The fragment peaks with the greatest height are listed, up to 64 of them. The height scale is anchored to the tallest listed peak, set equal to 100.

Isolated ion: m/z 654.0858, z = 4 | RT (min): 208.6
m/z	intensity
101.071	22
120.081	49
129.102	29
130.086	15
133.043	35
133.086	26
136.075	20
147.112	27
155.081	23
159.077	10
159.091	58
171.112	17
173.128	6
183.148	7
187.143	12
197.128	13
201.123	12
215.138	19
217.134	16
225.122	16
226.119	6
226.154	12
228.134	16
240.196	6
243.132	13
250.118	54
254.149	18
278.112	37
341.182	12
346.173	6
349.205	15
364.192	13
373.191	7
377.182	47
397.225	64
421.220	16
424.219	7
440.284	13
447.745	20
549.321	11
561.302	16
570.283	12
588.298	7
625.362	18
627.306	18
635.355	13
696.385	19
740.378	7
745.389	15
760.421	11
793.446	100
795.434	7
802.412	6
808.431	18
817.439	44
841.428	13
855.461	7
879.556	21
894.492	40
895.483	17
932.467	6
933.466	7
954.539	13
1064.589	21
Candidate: NYVLATTGC(cam)PGVSTQGLTPFTVTTK 90%
Elemental formula: C115H185N29O38S
Calculated mass: 2612.3156 Da
Mass error: -0.6 ppm
Bonds covered: 11 of 24
Protein: IgGFc-binding protein (FCGBP, Q9Y6R7)
Stretches of unproven order: N1-Y2, L4-A5, T6-C9, P10-Q15, G16-L17, T21-V22
Marked peaks: y7 at 793.446, y7²⁺ at 397.225, a2 at 250.118, immonium F at 120.081, b3 at 377.182, y16²⁺ at 817.439, y8 at 894.492, b2 at 278.112, immonium C(cam) at 133.043, y1-H2O at 129.102, y1 at 147.112, int PG at 155.081, immonium Q at 101.071, y10 at 1064.589, immonium Y at 136.075, y8²⁺ at 447.745, y6 at 696.385, int LT at 215.138, int PGV at 254.149, y16-H2O²⁺ at 808.431, int GL at 171.112, b5 at 561.302, y1-NH3 at 130.086, b7-H2O at 745.389, y3 at 349.205, int LT-H2O at 197.128, int TV at 201.123, int LT-CO at 187.143, int PGVSTQ at 570.283, int PGVS at 341.182, y5 at 549.321, int TG at 159.077, int TPF at 346.173, b8-H2O at 802.412, int TV-CO at 173.128

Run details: Biological source: Homo sapiens. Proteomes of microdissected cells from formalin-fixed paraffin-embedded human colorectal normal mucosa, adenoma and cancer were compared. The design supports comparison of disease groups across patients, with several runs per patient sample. Sample details: material: colorectal tissue, microdissected cells (FFPE); clinical group: normal mucosa. Acquired with HCD fragmentation.